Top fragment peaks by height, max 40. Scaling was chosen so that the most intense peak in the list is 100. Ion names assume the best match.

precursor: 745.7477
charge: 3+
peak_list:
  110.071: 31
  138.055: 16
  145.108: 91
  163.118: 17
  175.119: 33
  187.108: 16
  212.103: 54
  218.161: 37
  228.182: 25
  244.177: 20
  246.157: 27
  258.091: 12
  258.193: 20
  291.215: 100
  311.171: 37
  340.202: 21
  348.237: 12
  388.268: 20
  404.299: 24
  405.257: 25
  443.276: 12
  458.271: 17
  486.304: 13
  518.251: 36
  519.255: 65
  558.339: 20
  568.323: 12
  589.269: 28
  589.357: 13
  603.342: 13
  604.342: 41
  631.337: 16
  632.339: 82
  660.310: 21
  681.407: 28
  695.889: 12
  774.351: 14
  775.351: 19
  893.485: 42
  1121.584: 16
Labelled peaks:
291.215	y(1)
145.108	whole tag
893.485	y(6)
311.171	int PNV
218.161	a(1)
681.407	y(4)
246.157	b(1)
405.257	y(2)
568.323	y(3)
Leading candidate: [iTRAQ4plex]-TPNVVEATNK[iTRAQ4plex]PDLYNK[iTRAQ4plex]
Certainty: 0.90
Modified residues: an iTRAQ 4-plex tag on the N-terminus, an iTRAQ 4-plex tag on K10 and an iTRAQ 4-plex tag on K16
Error: -2.7 ppm
Cleavages seen: 6 of 15
From protein: Dynein axonemal heavy chain 17 (Dnah17, Q69Z23)
Residues: 1530-1545
Protein's organism: Mus musculus
Residues the ladder does not order: P2-K10, P11-D12

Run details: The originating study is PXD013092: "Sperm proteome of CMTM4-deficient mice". Organism of origin: Mus musculus. Conditions of this sample: material: sperm; itraq mix: Cmtm4 knockout and wild type. Protease used: trypsin. Measurements were performed with Q Exactive as the instrument.